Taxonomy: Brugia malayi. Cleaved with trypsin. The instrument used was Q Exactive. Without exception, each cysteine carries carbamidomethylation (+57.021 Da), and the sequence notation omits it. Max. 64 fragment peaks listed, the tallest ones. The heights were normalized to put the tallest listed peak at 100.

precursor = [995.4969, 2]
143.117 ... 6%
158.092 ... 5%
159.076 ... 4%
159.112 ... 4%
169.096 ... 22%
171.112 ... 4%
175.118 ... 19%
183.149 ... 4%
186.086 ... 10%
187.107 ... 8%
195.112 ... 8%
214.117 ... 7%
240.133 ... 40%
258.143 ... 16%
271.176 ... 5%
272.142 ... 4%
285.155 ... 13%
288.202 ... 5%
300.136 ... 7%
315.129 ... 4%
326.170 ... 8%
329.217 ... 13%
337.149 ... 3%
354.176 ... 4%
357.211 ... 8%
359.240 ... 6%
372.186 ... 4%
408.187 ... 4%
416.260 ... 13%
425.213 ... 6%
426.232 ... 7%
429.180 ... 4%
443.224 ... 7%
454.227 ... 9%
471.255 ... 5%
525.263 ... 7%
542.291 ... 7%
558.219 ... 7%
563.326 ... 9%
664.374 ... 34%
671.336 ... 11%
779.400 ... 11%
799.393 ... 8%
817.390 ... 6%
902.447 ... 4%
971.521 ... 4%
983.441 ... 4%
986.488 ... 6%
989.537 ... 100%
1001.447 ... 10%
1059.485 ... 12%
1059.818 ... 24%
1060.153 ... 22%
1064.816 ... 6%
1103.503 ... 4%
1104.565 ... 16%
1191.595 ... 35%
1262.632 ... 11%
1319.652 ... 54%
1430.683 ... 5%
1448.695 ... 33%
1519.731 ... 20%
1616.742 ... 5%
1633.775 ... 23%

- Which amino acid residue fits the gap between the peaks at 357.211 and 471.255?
  Delta = 114.044; match: asparagine (N) (residue mass 114.043).

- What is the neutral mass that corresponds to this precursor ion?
  Mass (neutral) 1988.979 Da, computed as (m/z − 1.00728) × 2.

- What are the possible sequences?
  VSAVNAEGASDPLDTFGAIR - secure

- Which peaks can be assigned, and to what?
  989.537 y9+, 1319.652 y13+, 240.133 b3-H2O+, 1191.595 y11+, 664.374 y6+, 1448.695 y14+, 1633.775 y16+, 169.096 b2-H2O+, 1519.731 y15+, 175.118 y1+, 258.143 b3+, 1104.565 y10+, 285.155 int. AVN, 329.217 a4+, 416.260 y4+, 779.400 y7+, 671.336 b7+, 1262.632 y12+, 186.086 int. NA, 1001.447 b11+, 454.227 b5-NH3+, 563.326 y5+, 357.211 b4+, 326.170 int. DPL, 799.393 b9+, 187.107 b2+, 525.263 b6-NH3+, 542.291 b6+, 214.117 int. VN, 143.117 int. AV-CO, 817.390 y16++, 986.488 precursor-H2O++, 359.240 y3+, 158.092 y1-NH3+, 1616.742 y16-NH3+, 1430.683 y14-H2O+, 271.176 y2-NH3+, 471.255 b5+, 288.202 y2+, 983.441 b11-H2O+, 315.129 int. NAE, 902.447 y18++, 159.112 a2+, 372.186 int. SAVN, 971.521 y9-H2O+, 171.112 int. AV, 159.076 int. SA

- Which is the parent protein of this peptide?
  non-specific serine/threonine protein kinase (bma-unc-22, A0A0K0JSP5), residues 2744 to 2763.

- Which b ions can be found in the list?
  b2, b3, b4, b5, b6, b7, b9 and b11.